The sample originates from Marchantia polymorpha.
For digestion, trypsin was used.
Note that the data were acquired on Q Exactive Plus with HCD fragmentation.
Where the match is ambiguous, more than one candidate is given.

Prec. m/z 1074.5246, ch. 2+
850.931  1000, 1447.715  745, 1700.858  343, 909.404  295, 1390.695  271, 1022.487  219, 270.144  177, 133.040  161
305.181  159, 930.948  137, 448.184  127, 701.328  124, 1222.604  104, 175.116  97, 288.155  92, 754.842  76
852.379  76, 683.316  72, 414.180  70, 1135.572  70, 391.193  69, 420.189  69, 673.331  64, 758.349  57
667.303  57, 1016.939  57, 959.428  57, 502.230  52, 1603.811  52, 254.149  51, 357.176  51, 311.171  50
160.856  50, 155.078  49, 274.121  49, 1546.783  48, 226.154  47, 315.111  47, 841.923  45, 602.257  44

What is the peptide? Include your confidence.
SSLC[Carbamidomethyl]PGVGPASILGGQFETDR, probability 0.99

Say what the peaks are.
y3 +TDR at 391.193, y5 +FE at 667.303, y7 +GQ at 852.379, y8 +G at 909.404, y9 +L at 1022.487, y10 +I at 1135.572, y11 +S at 1222.604, y13 +PA at 1390.695, y14 +G at 1447.715, y15 +V at 1546.783, y16 +G at 1603.811, y17 +P at 1700.858, y17^2+ at 850.931, y18^2+ +C[Carbamidomethyl] at 930.948, b3 +SSL at 288.155, b4 +C[Carbamidomethyl] at 448.184, b6 +PG at 602.257, b7 +V at 701.328, b8 +G at 758.349, y4-H2O at 502.230, y17-H2O^2+ at 841.923, b3-H2O at 270.144, b7-H2O at 683.316, a4 at 420.189, a7 at 673.331, int PGV at 254.149, int LC[Carbamidomethyl] at 274.121, int PGVG at 311.171, int C[Carbamidomethyl]PG at 315.111, int C[Carbamidomethyl]PGV at 414.180

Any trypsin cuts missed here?
No, none.

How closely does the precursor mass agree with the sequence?
Theory gives m/z 1074.5231; the error is then +1.4 ppm.

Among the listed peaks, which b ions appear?
b3, b4, b6, b7 and b8.